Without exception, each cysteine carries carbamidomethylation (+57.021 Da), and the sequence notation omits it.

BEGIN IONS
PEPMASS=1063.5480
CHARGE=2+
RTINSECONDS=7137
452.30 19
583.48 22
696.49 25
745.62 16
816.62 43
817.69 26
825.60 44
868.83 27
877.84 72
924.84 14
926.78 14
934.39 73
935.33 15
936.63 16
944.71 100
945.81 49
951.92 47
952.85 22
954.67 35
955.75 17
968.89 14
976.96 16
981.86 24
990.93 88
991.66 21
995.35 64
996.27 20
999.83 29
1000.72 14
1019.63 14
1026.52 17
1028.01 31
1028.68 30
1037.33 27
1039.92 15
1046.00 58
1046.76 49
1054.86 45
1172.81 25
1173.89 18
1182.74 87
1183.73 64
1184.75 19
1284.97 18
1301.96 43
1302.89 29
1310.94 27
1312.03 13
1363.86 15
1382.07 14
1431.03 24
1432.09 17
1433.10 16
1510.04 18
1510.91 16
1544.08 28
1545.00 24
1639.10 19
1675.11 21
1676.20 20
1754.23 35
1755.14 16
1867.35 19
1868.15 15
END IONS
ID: HSNLMLEELDKAQEDILK
Estimated confidence: high, 99%
Mods: none; Calculated monoisotopic mass: 2125.0725 Da; Precursor error: +4.2 ppm; From protein: Band 4.1-like protein 2 (EPB41L2, O43491); Protein's organism: Homo sapiens; Neutral mass: 2125.081 Da; Order not shown by the fragments: N3-L4, L9-D10
Peaks accounted for: 944.71 y8, 990.93 b17²⁺, 1182.74 b10, 934.39 b16²⁺, 877.84 b15²⁺, 995.35 y17²⁺, 1183.73 b10+i, 945.81 y8+i, 951.92 y16²⁺, 1054.86 precursor-H2O²⁺, 825.60 b7, 1301.96 y11, 816.62 y7, 954.67 b8, 1302.89 y11+i, 1544.08 y13, 1310.94 b11, 817.69 y7+i, 1172.81 y10, 696.49 b6, 1545.00 y13+i, 1431.03 y12, 583.48 b5, 1675.11 y14, 1676.20 y14+i, 1639.10 b14, 452.30 b4, 1510.04 b13, 1173.89 y10+i, 1284.97 y11-NH3, 955.75 b8+i, 1432.09 y12+i, 745.62 y6, 936.63 b8-H2O, 1510.91 b13+i, 1363.86 b12-H2O, 926.78 y8-H2O, 1312.03 b11+i

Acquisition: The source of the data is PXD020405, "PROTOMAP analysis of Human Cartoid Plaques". organism=Homo sapiens. Sample conditions: material: carotid atherosclerotic plaque tissue; clinical group: carotid atherosclerosis; method: SDS-PAGE in-gel tryptic digest, label-free LC-MS/MS; fraction: gel band 3. Protease used: trypsin. Method used for fragmentation: CID. Expect fragment mass errors of up to 0.5 m/z.